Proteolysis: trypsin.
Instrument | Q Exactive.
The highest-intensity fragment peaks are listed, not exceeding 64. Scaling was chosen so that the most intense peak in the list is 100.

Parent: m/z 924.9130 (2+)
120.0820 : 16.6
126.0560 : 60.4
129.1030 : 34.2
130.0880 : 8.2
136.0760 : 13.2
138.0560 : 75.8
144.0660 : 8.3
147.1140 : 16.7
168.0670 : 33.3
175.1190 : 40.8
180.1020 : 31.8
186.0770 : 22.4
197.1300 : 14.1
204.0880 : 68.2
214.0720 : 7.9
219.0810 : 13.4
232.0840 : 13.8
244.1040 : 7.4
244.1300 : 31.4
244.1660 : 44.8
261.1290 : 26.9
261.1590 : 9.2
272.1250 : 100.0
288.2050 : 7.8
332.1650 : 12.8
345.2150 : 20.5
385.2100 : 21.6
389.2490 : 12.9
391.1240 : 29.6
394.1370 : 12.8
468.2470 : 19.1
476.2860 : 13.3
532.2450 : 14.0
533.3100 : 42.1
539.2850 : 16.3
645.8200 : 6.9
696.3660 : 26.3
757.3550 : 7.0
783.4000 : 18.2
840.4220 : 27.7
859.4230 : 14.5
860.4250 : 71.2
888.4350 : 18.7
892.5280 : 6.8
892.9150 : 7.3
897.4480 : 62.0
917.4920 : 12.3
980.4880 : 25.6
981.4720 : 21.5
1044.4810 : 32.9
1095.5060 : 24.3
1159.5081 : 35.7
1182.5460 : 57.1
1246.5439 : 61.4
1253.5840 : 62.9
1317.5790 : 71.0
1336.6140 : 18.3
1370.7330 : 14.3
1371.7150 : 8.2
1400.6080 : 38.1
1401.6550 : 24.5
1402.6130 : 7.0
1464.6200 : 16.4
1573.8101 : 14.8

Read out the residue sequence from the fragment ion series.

A neutral mass of 1847.811 Da follows from the precursor at m/z 924.9130 with charge 2+.

Reading the y ions from the C-terminus, with water plus a proton (19.018) as the start:
y1 175.1190: +156.1012 = R
y2 288.2050: +113.0860 = L/I
y3 389.2490: +101.0440 = T
y4 476.2860: +87.0370 = S
y5 533.3100: +57.0240 = G
y6 696.3660: +163.0560 = Y
y7 783.4000: +87.0340 = S
y8 840.4220: +57.0220 = G
y9 897.4480: +57.0260 = G
y10 1044.4810: +147.0330 = M(+15.99)
y11 1159.5081: +115.0271 = D
y12 1246.5439: +87.0358 = S
y13 1317.5790: +71.0351 = A
y14 1464.6200: +147.0410 = M(+15.99)
MH+ exceeds the last y ion by 384.20, corresponding to a gap (residues unknown)

For the b series, read from the N-terminus and start from a proton (1.007):
b 272.1250: +271.1177 = tentatively D + R, order unknown
b 385.2100: +113.0850 = L/I
b 532.2450: +147.0350 = M(+15.99)

Partial sequence: <271.1177>LM[Oxidation]ASDM[Oxidation]GGSYGSTLR. L = Leu or Ile.

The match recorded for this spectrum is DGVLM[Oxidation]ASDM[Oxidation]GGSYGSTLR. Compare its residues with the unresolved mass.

271.1177 Da is DGV, whose residues add up to 271.117.
The peptide's calculated mass is 1847.803 Da.

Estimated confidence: almost certain, 99%
Fragment assignments:
136.0760	Y immonium
175.1190	y1
244.1300	a3
272.1250	b3
288.2050	y2
332.1650	LM[Oxidation]A internal
385.2100	b4
389.2490	y3
468.2470	b5-64
476.2860	y4
532.2450	b5
533.3100	y5
539.2850	b6-64
696.3660	y6
783.4000	y7
840.4220	y8
892.9150	p-64(2+)
897.4480	y9
980.4880	y10-64
1044.4810	y10
1095.5060	y11-64
1159.5081	y11
1182.5460	y12-64
1246.5439	y12
1253.5840	y13-64
1317.5790	y13
1400.6080	y14-64
1464.6200	y14